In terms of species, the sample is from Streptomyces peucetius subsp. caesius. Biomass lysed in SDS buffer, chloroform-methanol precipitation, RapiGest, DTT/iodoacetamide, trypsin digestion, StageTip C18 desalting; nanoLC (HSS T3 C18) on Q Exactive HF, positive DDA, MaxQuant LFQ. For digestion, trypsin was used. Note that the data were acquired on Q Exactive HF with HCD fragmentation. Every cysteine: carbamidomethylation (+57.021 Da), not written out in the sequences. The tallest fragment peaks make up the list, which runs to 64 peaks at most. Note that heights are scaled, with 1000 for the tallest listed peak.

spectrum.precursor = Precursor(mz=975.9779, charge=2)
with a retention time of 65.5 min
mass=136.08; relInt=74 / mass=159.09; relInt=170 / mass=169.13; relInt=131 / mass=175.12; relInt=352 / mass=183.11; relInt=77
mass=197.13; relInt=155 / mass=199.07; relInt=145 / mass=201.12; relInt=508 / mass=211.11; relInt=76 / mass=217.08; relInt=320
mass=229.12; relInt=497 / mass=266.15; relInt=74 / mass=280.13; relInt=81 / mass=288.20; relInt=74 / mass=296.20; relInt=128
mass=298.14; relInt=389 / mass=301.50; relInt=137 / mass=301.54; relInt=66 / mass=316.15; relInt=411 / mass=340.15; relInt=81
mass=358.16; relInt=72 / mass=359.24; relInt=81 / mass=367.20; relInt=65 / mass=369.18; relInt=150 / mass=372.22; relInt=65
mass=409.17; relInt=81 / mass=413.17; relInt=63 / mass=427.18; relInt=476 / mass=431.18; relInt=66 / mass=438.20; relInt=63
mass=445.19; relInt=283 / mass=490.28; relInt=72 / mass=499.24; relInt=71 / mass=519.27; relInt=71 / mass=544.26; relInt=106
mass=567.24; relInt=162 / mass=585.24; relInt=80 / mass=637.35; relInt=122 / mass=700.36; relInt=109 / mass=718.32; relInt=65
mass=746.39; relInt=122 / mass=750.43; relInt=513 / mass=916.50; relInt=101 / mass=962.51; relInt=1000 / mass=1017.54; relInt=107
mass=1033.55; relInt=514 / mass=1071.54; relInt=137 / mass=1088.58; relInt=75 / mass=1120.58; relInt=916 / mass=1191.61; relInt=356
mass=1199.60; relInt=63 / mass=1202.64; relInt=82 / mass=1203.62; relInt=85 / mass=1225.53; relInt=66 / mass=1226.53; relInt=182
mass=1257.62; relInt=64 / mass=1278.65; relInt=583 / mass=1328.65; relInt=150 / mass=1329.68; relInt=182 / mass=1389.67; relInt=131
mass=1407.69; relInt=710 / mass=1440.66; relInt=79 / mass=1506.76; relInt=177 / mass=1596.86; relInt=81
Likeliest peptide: DLSEVESASAPDIFMALR, probability 99%
PTMs: none
Elemental formula: C84H135N21O30S
Precursor error: +0.4 ppm
Share of listed intensity explained: 70%
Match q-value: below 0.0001
Protein: Polyphosphate kinase (ppk, A0ABY6I7N9)
Precursor neutral mass: 1949.941 Da
Ion assignments: 175.12 (y(1)); 199.07 (SE-H2O internal); 201.12 (a(2)); 211.11 (b(2)-H2O); 217.08 (SE internal); 229.12 (b(2)); 288.20 (y(2)); 298.14 (b(3)-H2O); 316.15 (b(3)); 340.15 (EVE-H2O internal); 358.16 (EVE internal); 359.24 (y(3)); 427.18 (b(4)-H2O); 445.19 (b(4)); 490.28 (y(4)); 544.26 (b(5)); 637.35 (y(5)); 750.43 (y(6)); 962.51 (y(8)); 1033.55 (y(9)); 1120.58 (y(10)); 1191.61 (y(11)); 1278.65 (y(12)); 1389.67 (y(13)-H2O); 1407.69 (y(13)); 1506.76 (y(14))